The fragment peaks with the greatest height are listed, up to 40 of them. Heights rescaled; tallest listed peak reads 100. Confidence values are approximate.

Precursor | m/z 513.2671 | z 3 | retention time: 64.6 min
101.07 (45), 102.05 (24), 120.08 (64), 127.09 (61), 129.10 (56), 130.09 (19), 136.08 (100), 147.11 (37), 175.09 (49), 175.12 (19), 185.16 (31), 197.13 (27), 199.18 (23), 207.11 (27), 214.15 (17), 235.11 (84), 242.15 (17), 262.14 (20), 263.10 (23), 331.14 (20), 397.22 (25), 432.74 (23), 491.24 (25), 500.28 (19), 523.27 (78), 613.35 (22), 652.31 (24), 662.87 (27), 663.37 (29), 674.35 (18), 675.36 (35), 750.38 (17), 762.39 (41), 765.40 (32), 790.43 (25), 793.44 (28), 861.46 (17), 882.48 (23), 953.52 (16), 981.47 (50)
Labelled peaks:
175.12,y1
523.27,y4
262.14,y4++
652.31,y5
765.40,y6
981.47,y8
491.24,y8++
331.14,b3
175.09,a2
101.07,Q immonium
102.05,E immonium
Ranked matches:
1. AMQLISELEPHNR (fairly high, 95%)
Chemical formula: C65H108N20O21S
Calculated mass: 1536.7719 Da
Precursor error: +4.9 ppm
Backbone bonds with an ion: 6 of 12
Neutral mass: 1536.779 Da

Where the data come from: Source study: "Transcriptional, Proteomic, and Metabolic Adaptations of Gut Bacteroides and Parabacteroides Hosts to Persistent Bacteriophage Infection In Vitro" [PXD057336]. Pellets and lyophilized supernatants were lysed in SDS/TEAB, reduced with DTT, alkylated with IAA and trypsin-digested on S-Trap columns. 1D nanoLC-MS/MS ran on a 75 cm C18 column with a 140 min gradient on an Orbitrap Exploris 480, top-15 DDA. Peptides were generated by digestion with trypsin. Fragmentation: HCD; instrument: Orbitrap Exploris 480.